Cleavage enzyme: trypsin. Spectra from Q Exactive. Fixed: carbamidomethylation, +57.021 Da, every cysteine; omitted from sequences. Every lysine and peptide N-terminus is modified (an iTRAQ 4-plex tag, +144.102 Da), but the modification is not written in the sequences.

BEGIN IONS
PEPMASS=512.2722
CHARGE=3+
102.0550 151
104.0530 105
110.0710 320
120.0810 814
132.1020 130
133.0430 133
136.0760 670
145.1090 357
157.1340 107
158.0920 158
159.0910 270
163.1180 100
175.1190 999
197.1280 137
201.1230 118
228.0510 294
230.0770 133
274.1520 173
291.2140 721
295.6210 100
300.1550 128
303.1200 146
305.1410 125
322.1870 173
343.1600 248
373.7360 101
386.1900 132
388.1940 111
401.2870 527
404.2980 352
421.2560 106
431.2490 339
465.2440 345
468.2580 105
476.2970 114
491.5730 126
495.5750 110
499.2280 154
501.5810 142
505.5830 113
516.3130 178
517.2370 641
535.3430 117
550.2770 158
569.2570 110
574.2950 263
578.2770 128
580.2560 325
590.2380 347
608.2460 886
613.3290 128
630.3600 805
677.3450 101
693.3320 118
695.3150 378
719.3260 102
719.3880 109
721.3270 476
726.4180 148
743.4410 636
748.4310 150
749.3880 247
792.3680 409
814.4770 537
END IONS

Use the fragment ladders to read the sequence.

Precursor at m/z 512.2722 and 3+, hence neutral mass 1533.795 Da.

Starting from water plus a proton (19.018), the y series reads from the C-terminus:
y1 175.1190: +156.1012 = R
y3 401.2870: +226.1680 = tentatively L/I + L/I
y4 516.3130: +115.0260 = D
y5 630.3600: +114.0470 = N
y6 743.4410: +113.0810 = L/I
y7 814.4770: +71.0360 = A
Last y -> MH+ (whole peptide): 720.33 = an unresolved gap

From the N-terminus, the b series, with one proton (1.007) as its origin:
b1 274.1520: +273.1447 = E with the terminal +144.10
b 608.2460: +334.0940 = an unresolved gap
b 721.3270: +113.0810 = L/I
b 792.3680: +71.0410 = A

Combined: E{334.0940}LALND{226.1680}R. These steps give only the mass of each gap. Each L may be isoleucine.

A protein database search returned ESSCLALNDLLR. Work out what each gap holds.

Gap 334.0940 -> SSC(cam) (334.095)
Gap 226.1680 -> LL (226.168)
Whole peptide: calculated 1533.794 Da, measured 1533.795.

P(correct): 99%
Marked peaks:
| m/z | ion |
|---|---|
| 175.1190 | y_1 |
| 608.2460 | b_4 |
| 630.3600 | y_5 |
| 743.4410 | y_6 |
| 814.4770 | y_7 |
| 401.2870 | y_3 |
| 721.3270 | b_5 |
| 792.3680 | b_6 |
| 145.1090 | tag ion |
| 590.2380 | b_4-H2O |
| 580.2560 | a_4 |
| 343.1600 | int. LND |
| 516.3130 | y_4 |
| 274.1520 | b_1 |
| 158.0920 | y_1-NH3 |
| 102.0550 | imm E |
| 726.4180 | y_6-NH3 |
| 133.0430 | imm C(cam) |
| 613.3290 | y_5-NH3 |
| 693.3320 | a_5 |